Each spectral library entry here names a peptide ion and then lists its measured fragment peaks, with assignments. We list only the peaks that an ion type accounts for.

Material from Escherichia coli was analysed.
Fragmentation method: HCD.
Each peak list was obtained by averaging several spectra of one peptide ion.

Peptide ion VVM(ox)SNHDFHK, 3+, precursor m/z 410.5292
101.1077[3] [K immonium];
104.0531[5] [M immonium];
110.0715[100] [H immonium];
120.0810[6] [F immonium];
129.1023[52] [y1-18];
130.0864[25] [y1-17];
147.1128[39] [y1];
171.1491[45] [a2];
199.1443[8] [b2];
266.1617[8] [y2-18];
284.1716[10] [y2];
431.2403[10] [y3];
442.7049[6] [y7^2+];
454.1690[5] [internal SNHD];
484.2210[14] [y8-64^2+];
507.2154[5] [y8-18^2+];
516.2258[14] [y8^2+];
533.7561[8] [y9-64^2+];
546.2696[7] [y4];
565.7566[4] [y9^2+];
683.3259[6] [y5];
797.3745[4] [y6];
884.3979[11] [y7]
P(correct): 99%